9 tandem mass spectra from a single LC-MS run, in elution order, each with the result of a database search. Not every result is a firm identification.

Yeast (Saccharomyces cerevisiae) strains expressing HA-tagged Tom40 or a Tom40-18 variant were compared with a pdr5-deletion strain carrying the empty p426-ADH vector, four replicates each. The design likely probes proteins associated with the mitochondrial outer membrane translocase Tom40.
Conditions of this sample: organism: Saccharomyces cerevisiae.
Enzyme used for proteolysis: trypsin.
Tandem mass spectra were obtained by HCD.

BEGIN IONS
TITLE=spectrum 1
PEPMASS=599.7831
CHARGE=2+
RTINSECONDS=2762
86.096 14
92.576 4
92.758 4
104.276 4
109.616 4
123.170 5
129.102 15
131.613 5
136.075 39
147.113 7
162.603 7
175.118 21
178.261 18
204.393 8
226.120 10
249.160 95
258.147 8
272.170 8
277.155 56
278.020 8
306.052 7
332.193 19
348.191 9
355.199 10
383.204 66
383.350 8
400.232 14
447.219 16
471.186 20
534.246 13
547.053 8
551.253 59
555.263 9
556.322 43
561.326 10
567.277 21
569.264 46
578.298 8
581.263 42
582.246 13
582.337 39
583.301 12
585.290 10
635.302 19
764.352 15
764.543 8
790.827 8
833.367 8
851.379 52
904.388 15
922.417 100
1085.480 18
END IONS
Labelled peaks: 147.113 = y1; 332.193 = y3; 447.219 = y4; 534.246 = y5; 635.302 = y6; 764.352 = y7; 851.379 = y8; 922.417 = y9; 1085.480 = y10; 277.155 = b2; 348.191 = b3; 129.102 = y1-H2O; 258.147 = y2-NH3; 833.367 = y8-H2O; 904.388 = y9-H2O; 249.160 = a2; 86.096 = Imm-L/I; 136.075 = Imm-Y
Best candidate: LYASETSN(deam)GQK (99%)
Theoretical neutral mass: 1197.5513 Da
Backbone bonds with an ion: 9 of 10

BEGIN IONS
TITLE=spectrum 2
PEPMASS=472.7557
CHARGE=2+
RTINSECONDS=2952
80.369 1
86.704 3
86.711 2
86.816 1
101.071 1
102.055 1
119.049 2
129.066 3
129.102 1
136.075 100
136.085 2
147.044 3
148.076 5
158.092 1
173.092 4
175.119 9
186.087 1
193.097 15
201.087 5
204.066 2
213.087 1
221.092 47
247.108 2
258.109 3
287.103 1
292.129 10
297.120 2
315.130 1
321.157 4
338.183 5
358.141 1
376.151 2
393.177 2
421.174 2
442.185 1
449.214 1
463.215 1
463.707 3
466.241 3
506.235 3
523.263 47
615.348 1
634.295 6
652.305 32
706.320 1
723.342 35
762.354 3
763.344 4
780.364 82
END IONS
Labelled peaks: 615.348 = y6; 129.102 = y1-H2O; 213.087 = b2-H2O; 102.055 = a1
Best candidate: (ac)-STVVSANPK (25%)

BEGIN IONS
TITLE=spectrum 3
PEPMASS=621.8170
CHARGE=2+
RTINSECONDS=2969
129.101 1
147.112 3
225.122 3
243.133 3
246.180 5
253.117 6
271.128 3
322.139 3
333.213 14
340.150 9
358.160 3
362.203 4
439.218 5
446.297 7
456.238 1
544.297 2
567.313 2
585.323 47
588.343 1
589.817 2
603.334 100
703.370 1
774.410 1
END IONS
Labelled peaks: 588.343 = y5; 703.370 = y6; 774.410 = y7; 456.238 = y8^2; 589.817 = p-CH4SO^2
Best candidate: M(ox)LAHAN(deam)AQTIR (85%)
Theoretical neutral mass: 1241.6187 Da
Backbone bonds with an ion: 4 of 10

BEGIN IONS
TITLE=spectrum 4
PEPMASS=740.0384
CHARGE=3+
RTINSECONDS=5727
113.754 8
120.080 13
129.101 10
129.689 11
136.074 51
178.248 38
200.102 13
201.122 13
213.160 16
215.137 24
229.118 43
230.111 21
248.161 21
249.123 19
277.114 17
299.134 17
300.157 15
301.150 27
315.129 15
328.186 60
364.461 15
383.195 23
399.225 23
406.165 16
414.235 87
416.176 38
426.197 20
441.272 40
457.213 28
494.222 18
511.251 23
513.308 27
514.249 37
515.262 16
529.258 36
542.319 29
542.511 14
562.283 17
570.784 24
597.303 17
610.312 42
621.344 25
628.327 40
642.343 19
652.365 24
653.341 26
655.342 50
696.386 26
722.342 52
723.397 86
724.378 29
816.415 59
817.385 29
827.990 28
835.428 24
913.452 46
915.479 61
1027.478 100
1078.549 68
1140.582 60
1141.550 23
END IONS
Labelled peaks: none made
Best candidate: unassigned

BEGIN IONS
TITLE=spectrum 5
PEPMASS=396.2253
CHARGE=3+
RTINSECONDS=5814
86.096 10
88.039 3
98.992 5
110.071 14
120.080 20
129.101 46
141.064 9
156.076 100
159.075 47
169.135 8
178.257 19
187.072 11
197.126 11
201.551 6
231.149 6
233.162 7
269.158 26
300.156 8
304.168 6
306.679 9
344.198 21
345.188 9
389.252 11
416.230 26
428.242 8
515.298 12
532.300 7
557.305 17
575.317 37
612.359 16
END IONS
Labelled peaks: 156.076 = y1; 269.158 = y2; 416.230 = y3; 515.298 = y4; 612.359 = y5; 306.679 = y5^2; 187.072 = b2; 300.156 = b3; 428.242 = b4; 575.317 = b5; 557.305 = b5-H2O; 88.039 = a1; 159.075 = a2; 344.198 = int. FPV; 389.252 = int. IKF; 86.096 = Imm-L/I; 110.071 = Imm-H; 120.080 = Imm-F
Best candidate: DAIKFPVFIH (99%)
Theoretical neutral mass: 1185.6546 Da
Backbone bonds with an ion: 8 of 9

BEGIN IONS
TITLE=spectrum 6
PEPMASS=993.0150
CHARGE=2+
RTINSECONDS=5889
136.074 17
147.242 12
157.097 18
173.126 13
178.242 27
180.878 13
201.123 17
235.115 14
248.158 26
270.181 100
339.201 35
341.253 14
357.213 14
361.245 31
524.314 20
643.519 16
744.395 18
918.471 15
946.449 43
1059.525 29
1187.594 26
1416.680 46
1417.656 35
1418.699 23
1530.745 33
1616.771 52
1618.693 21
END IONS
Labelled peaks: 248.158 = y2; 361.245 = y3; 524.314 = y4; 744.395 = y6; 946.449 = y8; 1059.525 = y9; 1187.594 = y10; 1416.680 = y12; 1616.771 = y14; 157.097 = b2; 270.181 = b3; 201.123 = int. SL; 136.074 = Imm-Y
Best candidate: GVLVSLNDQIS(fo)SGYYITK (45%); or GVLVSLNDQISS(fo)GYYITK (45%)

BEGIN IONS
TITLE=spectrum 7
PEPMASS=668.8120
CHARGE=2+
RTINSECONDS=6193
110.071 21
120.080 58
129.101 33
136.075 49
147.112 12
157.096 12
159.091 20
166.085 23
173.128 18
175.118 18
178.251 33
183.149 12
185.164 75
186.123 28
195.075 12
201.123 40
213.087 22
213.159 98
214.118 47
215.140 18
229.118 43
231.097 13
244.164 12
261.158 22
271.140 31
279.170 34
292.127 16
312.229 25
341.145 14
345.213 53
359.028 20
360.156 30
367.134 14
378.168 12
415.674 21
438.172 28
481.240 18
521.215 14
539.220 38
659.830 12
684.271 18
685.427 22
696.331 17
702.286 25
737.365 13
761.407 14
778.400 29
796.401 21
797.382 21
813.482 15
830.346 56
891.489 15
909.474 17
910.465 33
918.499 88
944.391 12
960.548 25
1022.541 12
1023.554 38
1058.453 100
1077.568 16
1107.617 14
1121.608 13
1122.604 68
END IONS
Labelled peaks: 166.085 = y1; 279.170 = y2; 367.134 = b3; 438.172 = b4; 539.220 = b5; 702.286 = b6; 830.346 = b7; 415.674 = b7^2; 1058.453 = b9; 261.158 = y2-H2O; 521.215 = b5-H2O; 684.271 = b6-H2O; 110.071 = Imm-H; 120.080 = Imm-F; 136.075 = Imm-Y
Best candidate: DNHATYQLDLF (99%)
Theoretical neutral mass: 1335.6095 Da
Backbone bonds with an ion: 7 of 10

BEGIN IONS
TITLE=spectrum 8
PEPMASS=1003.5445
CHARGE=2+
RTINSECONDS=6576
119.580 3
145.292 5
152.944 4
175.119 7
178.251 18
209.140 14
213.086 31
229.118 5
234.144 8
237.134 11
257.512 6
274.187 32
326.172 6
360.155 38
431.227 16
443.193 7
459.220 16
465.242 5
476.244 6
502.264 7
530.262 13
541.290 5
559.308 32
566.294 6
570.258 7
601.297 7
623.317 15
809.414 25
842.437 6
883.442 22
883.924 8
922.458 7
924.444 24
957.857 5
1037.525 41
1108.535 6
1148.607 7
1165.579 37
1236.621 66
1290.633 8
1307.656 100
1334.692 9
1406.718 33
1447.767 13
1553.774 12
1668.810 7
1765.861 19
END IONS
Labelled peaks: 234.144 = y2; 559.308 = y5; 237.134 = b2; 465.242 = b4; 566.294 = b5; 922.458 = b8; 1334.692 = b12; 1447.767 = b13; 541.290 = y5-H2O; 623.317 = b11-H2O^2; 209.140 = a2
Best candidate: HVDLTIQDLLDAIPDISK (90%)
Theoretical neutral mass: 2005.0732 Da
Backbone bonds with an ion: 7 of 17

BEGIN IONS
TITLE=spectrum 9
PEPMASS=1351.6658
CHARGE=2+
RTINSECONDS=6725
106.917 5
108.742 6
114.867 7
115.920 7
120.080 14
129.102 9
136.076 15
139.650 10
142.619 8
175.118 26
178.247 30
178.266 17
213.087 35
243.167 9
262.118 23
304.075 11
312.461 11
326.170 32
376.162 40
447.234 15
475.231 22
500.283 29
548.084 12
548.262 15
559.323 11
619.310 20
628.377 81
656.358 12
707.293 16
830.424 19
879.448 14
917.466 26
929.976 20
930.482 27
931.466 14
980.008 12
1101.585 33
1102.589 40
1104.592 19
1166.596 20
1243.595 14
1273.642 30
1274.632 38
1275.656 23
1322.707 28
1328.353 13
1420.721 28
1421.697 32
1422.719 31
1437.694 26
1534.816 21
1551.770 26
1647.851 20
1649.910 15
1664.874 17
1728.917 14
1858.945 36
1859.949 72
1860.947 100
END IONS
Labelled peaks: 548.262 = y5; 619.310 = y6; 879.448 = y8; 1166.596 = y11; 1322.707 = y13; 1437.694 = y14; 1551.770 = y15; 1664.874 = y16; 707.293 = b6; 129.102 = y1-H2O; 1420.721 = y14-NH3; 1647.851 = y16-NH3; 120.080 = Imm-F
Best candidate: FSDDEIIAFLNN(deam)GVSSLFIASQDAK (80%); or FSDDEIIAFLN(deam)NGVSSLFIASQDAK (10%)